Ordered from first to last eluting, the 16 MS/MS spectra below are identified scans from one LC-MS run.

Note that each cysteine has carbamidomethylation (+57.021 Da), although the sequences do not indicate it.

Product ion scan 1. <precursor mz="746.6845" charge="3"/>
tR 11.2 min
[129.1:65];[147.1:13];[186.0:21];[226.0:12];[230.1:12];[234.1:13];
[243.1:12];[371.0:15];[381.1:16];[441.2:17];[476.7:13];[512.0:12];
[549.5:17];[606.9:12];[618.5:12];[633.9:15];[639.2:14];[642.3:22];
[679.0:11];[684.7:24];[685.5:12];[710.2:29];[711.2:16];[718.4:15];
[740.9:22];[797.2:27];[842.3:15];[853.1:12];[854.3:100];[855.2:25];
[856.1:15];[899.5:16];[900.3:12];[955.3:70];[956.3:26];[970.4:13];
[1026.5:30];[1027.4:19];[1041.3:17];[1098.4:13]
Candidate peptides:
#1 GKPSADGGATGAAGNATGSGGSQFSK [99%]
Precursor mass error: +0.4 ppm
Identified fragments:
854.3  y(9)
955.3  y(10)
129.1  y(1)-H2O
1026.5  y(11)
710.2  y(7)
797.2  y(8)
956.3  y(10) iso1
855.2  y(9) iso1
642.3  b(16) 2+
186.0  b(2)
1027.4  y(11) iso1
549.5  b(14) 2+
1041.3  b(13)
441.2  b(5)
899.5  y(21) 2+ or b(11)
381.1  y(3)
711.2  y(7) iso1
371.0  b(9) 2+
842.3  b(10)
1098.4  b(14)
970.4  b(12)
234.1  y(2)
147.1  y(1)
606.9  b(15) 2+

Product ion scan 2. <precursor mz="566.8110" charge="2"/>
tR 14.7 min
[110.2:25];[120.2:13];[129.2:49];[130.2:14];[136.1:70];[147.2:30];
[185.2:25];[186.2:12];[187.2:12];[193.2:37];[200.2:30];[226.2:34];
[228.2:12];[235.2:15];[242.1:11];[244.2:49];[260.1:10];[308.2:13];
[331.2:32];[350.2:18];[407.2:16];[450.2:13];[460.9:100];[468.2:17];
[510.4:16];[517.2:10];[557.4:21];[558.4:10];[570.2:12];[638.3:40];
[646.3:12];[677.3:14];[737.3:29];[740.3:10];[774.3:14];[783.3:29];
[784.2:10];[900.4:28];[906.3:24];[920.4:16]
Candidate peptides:
#1 LVHFQTYPK [99%]
Precursor mass error: -0.2 ppm
Identified fragments:
460.9  y(7) 2+
136.1  imm(Y)
129.2  y(1)-H2O
244.2  y(2)
226.2  y(2)-H2O
147.2  y(1)
783.3  y(6)
110.2  imm(H)
185.2  a(2)
350.2  b(3)
920.4  y(7)
510.4  y(8) 2+
407.2  y(3)
120.2  imm(F)
784.2  y(6) iso1

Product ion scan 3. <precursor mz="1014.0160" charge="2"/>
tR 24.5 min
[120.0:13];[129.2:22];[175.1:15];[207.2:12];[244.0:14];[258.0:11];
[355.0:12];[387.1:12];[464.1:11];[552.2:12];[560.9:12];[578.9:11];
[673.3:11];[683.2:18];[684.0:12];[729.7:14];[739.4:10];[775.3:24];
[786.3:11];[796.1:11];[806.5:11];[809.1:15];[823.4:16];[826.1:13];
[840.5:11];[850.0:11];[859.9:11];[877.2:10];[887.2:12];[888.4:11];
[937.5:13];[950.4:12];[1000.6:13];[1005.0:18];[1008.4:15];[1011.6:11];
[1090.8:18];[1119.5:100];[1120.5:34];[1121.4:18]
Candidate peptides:
#1 STSFEQEVPHVLQGEIAR [90%]
Precursor mass error: +2.7 ppm
Identified fragments:
1119.5  y(10)
1120.5  y(10) iso1
1005.0  p-H2O 2+
809.1  b(7)
175.1  y(1)
120.0  imm(F)
552.2  b(5)
673.3  y(6)
258.0  b(3)-H2O
786.3  y(7)

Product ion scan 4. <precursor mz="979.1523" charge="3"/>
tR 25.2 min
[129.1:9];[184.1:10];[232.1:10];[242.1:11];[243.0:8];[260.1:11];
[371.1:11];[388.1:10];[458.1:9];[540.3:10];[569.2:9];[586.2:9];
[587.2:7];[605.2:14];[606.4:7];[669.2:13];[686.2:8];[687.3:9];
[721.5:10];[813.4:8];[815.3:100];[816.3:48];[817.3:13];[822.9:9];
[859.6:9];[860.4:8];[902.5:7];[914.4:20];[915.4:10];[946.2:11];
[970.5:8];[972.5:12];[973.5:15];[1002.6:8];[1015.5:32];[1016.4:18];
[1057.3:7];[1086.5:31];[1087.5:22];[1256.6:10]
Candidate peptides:
#1 QMQSEVDKQMAGGSTTGLATVPLSLEEK [90%]
Precursor mass error: +1.2 ppm
Identified fragments:
815.3  y(7)
816.3  y(7) iso1
1015.5  y(9)
1086.5  y(10)
1087.5  y(10) iso1
914.4  y(8)
1016.4  y(9) iso1
605.2  y(5)
260.1  b(2) or y(4) 2+
371.1  b(3)-NH3
242.1  b(2)-H2O
946.2  b(8)
1256.6  y(12)
915.4  y(8) iso1
388.1  b(3)
232.1  a(2)
458.1  b(4)-NH3
586.2  b(5)-H2O
686.2  b(6)-NH3
1002.6  b(20)-H2O 2+
1057.3  b(9)-NH3
606.4  y(5) iso1

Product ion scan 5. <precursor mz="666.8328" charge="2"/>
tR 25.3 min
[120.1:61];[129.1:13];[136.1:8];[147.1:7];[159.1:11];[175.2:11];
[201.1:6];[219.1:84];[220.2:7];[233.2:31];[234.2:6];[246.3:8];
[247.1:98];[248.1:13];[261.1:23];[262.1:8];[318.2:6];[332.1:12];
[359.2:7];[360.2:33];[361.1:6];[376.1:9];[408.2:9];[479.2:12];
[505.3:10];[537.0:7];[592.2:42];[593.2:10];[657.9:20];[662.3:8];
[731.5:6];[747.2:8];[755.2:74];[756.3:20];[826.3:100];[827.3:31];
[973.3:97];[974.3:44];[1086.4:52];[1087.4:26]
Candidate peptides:
#1 VFLFAYSENSR [99%]
Precursor mass error: +0.0 ppm
Identified fragments:
826.3  y(7)
247.1  b(2)
973.3  y(8)
219.1  a(2)
755.2  y(6)
120.1  imm(F)
1086.4  y(9)
974.3  y(8) iso1
592.2  y(5)
360.2  b(3)
827.3  y(7) iso1
1087.4  y(9) iso1
756.3  y(6) iso1
657.9  p-H2O 2+
479.2  a(4)
332.1  a(3)
175.2  y(1)
505.3  y(4)
593.2  y(5) iso1
376.1  y(3)
136.1  imm(Y)
262.1  y(2)
359.2  y(3)-NH3
361.1  b(3) iso1

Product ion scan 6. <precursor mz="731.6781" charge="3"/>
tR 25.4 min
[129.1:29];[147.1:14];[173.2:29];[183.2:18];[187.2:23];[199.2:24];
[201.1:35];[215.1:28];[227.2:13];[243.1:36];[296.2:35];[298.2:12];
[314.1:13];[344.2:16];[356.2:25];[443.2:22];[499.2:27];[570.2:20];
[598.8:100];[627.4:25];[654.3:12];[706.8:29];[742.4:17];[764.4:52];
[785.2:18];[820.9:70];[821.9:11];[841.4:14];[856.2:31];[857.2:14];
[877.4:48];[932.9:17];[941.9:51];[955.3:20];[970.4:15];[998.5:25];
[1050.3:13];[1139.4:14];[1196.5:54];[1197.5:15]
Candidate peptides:
#1 VSWAHPEFGQVVATCSFDR [90%]
Precursor mass error: +0.7 ppm
Identified fragments:
856.2  y(7)
187.2  b(2) or b(3) 2+
570.2  b(10) 2+
955.3  y(8)
785.2  y(6)
857.2  y(7) iso1
1139.4  b(10)

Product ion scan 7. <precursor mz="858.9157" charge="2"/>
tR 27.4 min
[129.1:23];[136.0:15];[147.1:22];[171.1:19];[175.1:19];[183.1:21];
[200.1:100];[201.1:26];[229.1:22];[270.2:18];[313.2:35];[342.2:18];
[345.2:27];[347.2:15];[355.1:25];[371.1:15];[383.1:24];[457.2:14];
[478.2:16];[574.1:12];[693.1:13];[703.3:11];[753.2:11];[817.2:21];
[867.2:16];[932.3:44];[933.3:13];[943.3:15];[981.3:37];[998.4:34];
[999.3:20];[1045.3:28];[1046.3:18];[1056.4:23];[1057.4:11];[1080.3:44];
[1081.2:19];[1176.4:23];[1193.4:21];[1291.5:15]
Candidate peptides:
#1 AQILDMIDNENDGIR [99%]
Precursor mass error: +1.2 ppm
Identified fragments:
200.1  b(2)
932.3  y(8)
313.2  b(3)
1045.3  y(9)
345.2  y(3)
1176.4  y(10)
817.2  y(7)
183.1  b(2)-NH3
175.1  y(1)
270.2  y(2)-H2O
1046.3  y(9) iso1
1291.5  y(11)
933.3  y(8) iso1
574.1  y(5)
703.3  y(6)

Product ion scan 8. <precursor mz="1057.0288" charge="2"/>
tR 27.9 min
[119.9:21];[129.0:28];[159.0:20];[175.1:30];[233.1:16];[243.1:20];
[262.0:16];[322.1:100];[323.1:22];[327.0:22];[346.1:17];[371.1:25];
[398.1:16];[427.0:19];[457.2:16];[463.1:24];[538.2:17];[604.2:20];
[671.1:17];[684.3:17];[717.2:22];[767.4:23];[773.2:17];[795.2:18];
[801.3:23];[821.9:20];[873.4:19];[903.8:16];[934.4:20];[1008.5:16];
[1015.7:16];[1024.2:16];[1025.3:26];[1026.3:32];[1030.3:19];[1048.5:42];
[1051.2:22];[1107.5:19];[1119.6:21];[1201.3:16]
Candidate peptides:
#1 WFGGRPVYSELSPVTDFR [90%]
Precursor mass error: +0.1 ppm
Identified fragments:
322.1  y(2)
175.1  y(1)
119.9  imm(F)
604.2  b(5)
934.4  y(8)
538.2  y(4)
684.3  b(6)-NH3

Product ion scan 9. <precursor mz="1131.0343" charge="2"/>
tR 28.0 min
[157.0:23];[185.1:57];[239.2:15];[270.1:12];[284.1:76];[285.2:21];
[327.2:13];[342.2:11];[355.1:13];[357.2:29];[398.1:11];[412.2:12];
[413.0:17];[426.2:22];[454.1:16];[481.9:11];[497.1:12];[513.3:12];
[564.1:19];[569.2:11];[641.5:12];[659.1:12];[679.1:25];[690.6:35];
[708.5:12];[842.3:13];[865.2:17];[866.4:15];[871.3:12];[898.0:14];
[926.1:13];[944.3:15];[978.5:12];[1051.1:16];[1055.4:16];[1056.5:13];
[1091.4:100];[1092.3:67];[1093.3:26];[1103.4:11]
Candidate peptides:
#1 ALVIGADSTNLDPESVDEMER [90%]
Precursor mass error: +0.5 ppm
Identified fragments:
1091.4  y(9)
284.1  b(3)
1092.3  y(9) iso1
185.1  b(2)
679.1  y(5)
157.0  a(2) or y(1)-H2O
426.2  a(5)
564.1  y(4)
865.2  y(7)
454.1  b(5)
1055.4  b(11)
1056.5  b(11) iso1

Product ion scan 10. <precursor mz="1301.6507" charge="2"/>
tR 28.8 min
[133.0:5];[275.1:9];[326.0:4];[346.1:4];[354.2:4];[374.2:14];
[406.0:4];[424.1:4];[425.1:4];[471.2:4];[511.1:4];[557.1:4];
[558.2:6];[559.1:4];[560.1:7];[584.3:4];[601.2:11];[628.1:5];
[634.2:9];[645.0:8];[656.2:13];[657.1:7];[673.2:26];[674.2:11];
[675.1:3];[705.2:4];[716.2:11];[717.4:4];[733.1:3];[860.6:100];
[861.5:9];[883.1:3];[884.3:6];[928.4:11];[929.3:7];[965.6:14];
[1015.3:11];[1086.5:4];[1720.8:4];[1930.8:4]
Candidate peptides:
#1 DAICNVPLPPTQPLASPDDQVAQR [90%]
Precursor mass error: +0.4 ppm
Identified fragments:
860.6  y(16) 2+
673.2  b(6)
374.2  y(3)
965.6  y(18) 2+
656.2  b(6)-NH3
716.2  y(6)
601.2  y(5)
1015.3  y(9) or y(19) 2+
928.4  y(8)
674.2  b(6) iso1
929.3  y(8) iso1
657.1  b(6)-NH3 iso1
1086.5  y(10)
717.4  y(6) iso1
584.3  y(5)-NH3
557.1  b(5)-NH3

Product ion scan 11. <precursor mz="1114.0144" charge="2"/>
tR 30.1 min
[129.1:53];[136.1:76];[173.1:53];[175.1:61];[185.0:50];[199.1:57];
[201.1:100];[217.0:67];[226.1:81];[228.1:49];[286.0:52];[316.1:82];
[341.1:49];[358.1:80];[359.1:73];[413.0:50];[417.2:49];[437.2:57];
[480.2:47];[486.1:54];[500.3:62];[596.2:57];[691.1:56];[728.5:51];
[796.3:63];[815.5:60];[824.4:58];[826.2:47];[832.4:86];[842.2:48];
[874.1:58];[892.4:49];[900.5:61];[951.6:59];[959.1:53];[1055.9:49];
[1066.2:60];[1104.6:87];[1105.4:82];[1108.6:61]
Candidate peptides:
#1 SLDTQPAEMSLEEYFQPNK [90%]
Precursor mass error: -0.4 ppm
Identified fragments:
201.1  b(2)
1104.6  p-H2O 2+
316.1  b(3)
358.1  y(3)
136.1  imm(Y)
796.3  y(6)
486.1  y(4)
173.1  a(2)
417.2  b(4)
842.2  b(8) or y(14) 2+

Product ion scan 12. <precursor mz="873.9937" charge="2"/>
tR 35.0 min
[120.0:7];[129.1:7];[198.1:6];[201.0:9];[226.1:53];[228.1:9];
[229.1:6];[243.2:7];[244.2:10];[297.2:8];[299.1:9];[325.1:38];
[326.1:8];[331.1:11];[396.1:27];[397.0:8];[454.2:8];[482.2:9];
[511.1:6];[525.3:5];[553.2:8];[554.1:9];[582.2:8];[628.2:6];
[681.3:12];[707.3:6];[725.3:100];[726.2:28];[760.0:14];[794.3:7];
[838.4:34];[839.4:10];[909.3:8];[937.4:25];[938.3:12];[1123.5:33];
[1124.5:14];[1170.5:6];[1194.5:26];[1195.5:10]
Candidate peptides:
#1 DIPQVAWVLPPSISPK [99%]
Precursor mass error: +0.7 ppm
Identified fragments:
725.3  y(7)
226.1  y(2)-H2O
838.4  y(8)
1123.5  y(10)
726.2  y(7) iso1
1194.5  y(11)
937.4  y(9)
1124.5  y(10) iso1
760.0  y(14) 2+
938.3  y(9) iso1
331.1  y(3)
244.2  y(2)
1195.5  y(11) iso1
839.4  y(8) iso1
201.0  a(2)
326.1  b(3)
553.2  b(5)
909.3  b(8)
454.2  b(4)
129.1  y(1)-H2O
628.2  y(6)
707.3  y(7)-H2O
525.3  a(5)

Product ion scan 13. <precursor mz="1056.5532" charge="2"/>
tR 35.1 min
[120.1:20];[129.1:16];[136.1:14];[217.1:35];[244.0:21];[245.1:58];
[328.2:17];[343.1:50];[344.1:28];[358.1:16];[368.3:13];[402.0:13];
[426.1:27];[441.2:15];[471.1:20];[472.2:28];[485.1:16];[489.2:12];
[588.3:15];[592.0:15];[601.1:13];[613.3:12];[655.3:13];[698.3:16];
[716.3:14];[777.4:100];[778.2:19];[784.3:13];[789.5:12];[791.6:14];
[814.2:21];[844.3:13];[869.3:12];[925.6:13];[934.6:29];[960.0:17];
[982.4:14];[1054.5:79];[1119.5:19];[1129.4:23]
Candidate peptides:
#1 MLPFVQENVPEMLLQPAR [90%]
Precursor mass error: +0.5 ppm
Identified fragments:
1054.5  y(9)
245.1  b(2)
343.1  y(3)
217.1  a(2)
934.6  y(16) 2+
472.2  b(4)-NH3
471.1  y(4) or b(4)-H2O
120.1  imm(F)
698.3  b(6)-H2O
588.3  b(5)
716.3  b(6)
925.6  y(16)-H2O 2+
489.2  b(4)

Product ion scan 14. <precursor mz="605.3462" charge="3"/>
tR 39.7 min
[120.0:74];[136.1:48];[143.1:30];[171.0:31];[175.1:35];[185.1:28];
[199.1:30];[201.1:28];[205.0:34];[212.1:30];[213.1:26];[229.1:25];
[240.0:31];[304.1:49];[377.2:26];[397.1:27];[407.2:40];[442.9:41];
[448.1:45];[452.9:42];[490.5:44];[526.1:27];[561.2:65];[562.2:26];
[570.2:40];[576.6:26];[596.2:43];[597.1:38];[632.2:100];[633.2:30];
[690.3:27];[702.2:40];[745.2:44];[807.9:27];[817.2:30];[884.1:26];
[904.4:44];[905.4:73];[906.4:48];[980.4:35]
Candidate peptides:
#1 AVLNEIGTVTALALAAMR [90%]
Precursor mass error: +2.0 ppm
Identified fragments:
632.2  y(6)
561.2  y(5)
448.1  y(4)
745.2  y(7)
175.1  y(1)
171.0  b(2)
143.1  a(2)
633.2  y(6) iso1
526.1  b(11)-H2O 2+
562.2  y(5) iso1
377.2  y(3)

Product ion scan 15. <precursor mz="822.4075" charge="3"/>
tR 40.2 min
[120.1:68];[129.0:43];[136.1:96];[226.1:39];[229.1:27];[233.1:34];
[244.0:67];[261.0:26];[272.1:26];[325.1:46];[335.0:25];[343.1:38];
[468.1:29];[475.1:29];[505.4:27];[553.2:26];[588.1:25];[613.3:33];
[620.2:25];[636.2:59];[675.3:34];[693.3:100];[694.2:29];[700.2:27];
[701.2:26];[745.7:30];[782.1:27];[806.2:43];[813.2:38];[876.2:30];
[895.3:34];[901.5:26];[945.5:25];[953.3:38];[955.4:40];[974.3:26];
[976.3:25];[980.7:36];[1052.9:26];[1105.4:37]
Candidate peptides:
#1 YLLGNMDGQLYMLFLGTAETSK [90%]
Precursor mass error: -0.5 ppm
Identified fragments:
693.3  y(7)
136.1  imm(Y)
120.1  imm(F)
636.2  y(6)
806.2  y(8)
129.0  y(1)-H2O
953.3  y(9)
1105.4  b(10)
694.2  y(7) iso1
700.2  b(12) 2+
553.2  b(10) 2+
974.3  b(9)-H2O
335.0  y(3)

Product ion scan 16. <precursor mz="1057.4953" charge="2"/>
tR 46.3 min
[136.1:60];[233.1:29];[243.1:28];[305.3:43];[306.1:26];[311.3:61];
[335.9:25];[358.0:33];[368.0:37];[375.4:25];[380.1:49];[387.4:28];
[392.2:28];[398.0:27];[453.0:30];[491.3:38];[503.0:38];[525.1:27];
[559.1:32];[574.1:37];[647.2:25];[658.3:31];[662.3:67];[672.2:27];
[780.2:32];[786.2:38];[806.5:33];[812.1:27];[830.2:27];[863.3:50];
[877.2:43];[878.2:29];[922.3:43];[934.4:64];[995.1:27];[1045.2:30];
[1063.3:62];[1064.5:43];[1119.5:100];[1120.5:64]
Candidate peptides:
#1 (-17.03)-QHSSAQLQAQGSSSSTDQRK [90%]
Precursor mass error: -1.1 ppm
Identified fragments:
1119.5  b(11)
1120.5  b(11) iso1
934.4  b(9)
863.3  b(8)
335.9  b(3)
647.2  y(5)

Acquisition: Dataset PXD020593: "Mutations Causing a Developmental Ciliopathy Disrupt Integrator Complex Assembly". Species listed for the study: Drosophila melanogaster and Homo sapiens. The sample: strain: S2. Cleavage enzyme: trypsin. Acquisition instrument: Orbitrap Fusion. Expect fragment mass errors of up to 0.5 m/z.